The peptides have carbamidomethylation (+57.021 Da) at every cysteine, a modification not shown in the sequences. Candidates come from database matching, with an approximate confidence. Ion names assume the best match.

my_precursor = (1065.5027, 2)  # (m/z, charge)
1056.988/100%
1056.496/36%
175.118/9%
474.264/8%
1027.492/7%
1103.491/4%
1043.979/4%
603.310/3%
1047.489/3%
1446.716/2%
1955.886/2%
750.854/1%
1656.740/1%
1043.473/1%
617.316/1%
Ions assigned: 175.118 y1 +R, 474.264 y4 +LGE, 603.310 y5 +E, 1027.492 y9, 750.854 y13²⁺, 1103.491 b9, 1656.740 b14, 1955.886 b17 +LGE, 1056.496 prec-H2O²⁺, 1056.988 prec-NH3²⁺
Putative IDs:
1) QMLQEMGREPTPEELGER, 90%
Mods: none
Precursor mass error: +1.3 ppm
Matched intensity: 94%
Cleavages seen: 5 of 17
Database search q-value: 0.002
Source protein: RNA polymerase sigma factor RpoD (rpoD, P52327)
Measured neutral mass: 2128.991 Da
Order not fixed by the main ion series: Q1-E5, M6-E9, P10-E13, L15-E17

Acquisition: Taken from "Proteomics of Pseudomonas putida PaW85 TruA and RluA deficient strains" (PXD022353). The sample originates from Pseudomonas putida KT2440. Sample details: strain: PaW85 (KT2440 isogenic); material: whole cells; genotype: wild type; medium: M9 glucose + casamino acids; time: mid-log phase. The digestion used trypsin. MS used: LTQ Orbitrap XL.